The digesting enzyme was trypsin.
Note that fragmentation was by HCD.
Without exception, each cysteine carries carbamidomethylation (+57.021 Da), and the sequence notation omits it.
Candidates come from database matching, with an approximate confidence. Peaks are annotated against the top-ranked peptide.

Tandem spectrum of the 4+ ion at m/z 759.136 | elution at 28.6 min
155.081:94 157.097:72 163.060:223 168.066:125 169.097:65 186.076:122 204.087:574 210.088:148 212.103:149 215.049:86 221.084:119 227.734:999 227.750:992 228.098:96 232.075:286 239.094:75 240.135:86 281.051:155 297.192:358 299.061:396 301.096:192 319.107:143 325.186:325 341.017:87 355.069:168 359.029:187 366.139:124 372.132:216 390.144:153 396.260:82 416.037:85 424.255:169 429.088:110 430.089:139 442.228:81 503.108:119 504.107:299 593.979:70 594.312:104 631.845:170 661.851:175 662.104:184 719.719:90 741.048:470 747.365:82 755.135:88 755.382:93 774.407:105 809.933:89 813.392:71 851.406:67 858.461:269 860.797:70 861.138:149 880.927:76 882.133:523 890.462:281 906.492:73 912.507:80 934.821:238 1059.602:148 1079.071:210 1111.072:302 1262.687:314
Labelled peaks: 212.103 [internal PGG]; 232.075 [b2]; 301.096 [b3-H2O]; 319.107 [b3]; 325.186 [internal PGGL]; 372.132 [b4-H2O]; 390.144 [b4]; 424.255 [internal KPPT]; 442.228 [internal PSEK]; 593.979 [y16(3+)]; 594.312 [y16(3+) M+1]; 741.048 [y20(3+)]; 813.392 [b9]; 858.461 [y16-CH4SO(2+)]; 882.133 [y25(3+)]; 890.462 [y16(2+)]; 934.821 [y27(3+)]; 1079.071 [y20-CH4SO(2+)]; 1111.072 [y20(2+)]
Proposed sequence: ACSAPGGLVPSEKPPTM[Oxidation]SQAQPSIPRPTR - 0.60; or anything else - 0.40
Precursor neutral mass: 3032.515 Da